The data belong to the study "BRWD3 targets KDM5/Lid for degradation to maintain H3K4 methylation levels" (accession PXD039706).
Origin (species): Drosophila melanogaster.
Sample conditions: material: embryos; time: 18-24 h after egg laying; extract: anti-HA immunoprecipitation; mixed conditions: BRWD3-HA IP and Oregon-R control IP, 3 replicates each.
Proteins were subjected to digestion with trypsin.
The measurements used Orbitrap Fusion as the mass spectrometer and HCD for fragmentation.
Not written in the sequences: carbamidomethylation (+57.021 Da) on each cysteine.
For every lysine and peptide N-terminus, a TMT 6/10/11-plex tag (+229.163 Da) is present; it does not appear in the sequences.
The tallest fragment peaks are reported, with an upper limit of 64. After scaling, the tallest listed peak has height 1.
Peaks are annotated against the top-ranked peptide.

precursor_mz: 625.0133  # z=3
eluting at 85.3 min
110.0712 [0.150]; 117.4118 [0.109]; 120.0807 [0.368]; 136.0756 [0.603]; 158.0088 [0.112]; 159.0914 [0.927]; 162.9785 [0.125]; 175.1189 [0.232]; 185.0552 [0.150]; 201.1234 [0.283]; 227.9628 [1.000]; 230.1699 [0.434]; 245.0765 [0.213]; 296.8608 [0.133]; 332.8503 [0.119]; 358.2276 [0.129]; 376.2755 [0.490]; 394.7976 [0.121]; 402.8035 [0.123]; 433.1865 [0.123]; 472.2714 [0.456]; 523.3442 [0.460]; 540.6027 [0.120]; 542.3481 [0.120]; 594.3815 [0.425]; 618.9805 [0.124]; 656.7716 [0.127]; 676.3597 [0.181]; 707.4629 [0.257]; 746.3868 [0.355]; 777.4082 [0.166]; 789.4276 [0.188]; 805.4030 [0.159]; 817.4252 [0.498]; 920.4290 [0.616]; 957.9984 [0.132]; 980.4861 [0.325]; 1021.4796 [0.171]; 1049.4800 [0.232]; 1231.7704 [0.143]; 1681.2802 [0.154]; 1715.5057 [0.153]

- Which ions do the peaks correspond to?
  120.0807 is imm F, 136.0756 is imm Y, 159.0914 is imm W, 230.1699 is whole tag, 376.2755 is y1, 523.3442 is y2, 594.3815 is y3, 707.4629 is y4, 746.3868 is b5, 789.4276 is a6, 817.4252 is b6, 980.4861 is b7

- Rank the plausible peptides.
  IDSSNAYWLAFK [99%]